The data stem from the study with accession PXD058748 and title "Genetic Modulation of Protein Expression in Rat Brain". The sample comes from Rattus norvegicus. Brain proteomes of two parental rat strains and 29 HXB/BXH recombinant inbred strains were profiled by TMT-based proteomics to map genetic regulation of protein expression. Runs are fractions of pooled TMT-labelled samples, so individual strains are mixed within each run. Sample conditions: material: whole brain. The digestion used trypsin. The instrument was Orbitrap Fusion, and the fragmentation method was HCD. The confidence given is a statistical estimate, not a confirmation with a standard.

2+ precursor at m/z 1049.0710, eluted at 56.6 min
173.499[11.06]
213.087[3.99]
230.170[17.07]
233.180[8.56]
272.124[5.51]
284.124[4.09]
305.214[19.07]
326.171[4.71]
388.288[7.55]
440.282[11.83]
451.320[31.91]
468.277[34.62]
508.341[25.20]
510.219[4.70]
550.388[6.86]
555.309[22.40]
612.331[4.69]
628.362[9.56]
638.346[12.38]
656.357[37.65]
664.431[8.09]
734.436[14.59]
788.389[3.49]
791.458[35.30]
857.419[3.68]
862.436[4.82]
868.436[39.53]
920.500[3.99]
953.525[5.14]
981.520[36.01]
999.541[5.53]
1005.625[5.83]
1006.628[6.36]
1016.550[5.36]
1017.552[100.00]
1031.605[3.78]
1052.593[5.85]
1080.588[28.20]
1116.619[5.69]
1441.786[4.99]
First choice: [+304.2071]-YSTPDLVPEGPEGK[+304.2071]
P(correct): 99%
Mods: a TMTpro tag on the N-terminus and a TMTpro tag on K14 | Share of listed intensity explained: 83% | Bonds covered: 11 of 13 | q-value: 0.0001
Ion assignments: y1 (451.320); y2 (508.341); y4 (734.436); y5 (791.458); y6 (920.500); y7 (1017.552); y8 (1116.619); y11 (1441.786); b1 (468.277); b2 (555.309); b3 (656.357); b5 (868.436); b6 (981.520); b7 (1080.588); y7-H2O (999.541); b3-H2O (638.346); a1 (440.282); a3 (628.362); a6 (953.525); a7 (1052.593); internal PD (213.087); internal PEG (284.124); internal PDL (326.171); internal PEGPE (510.219); tag ion (305.214)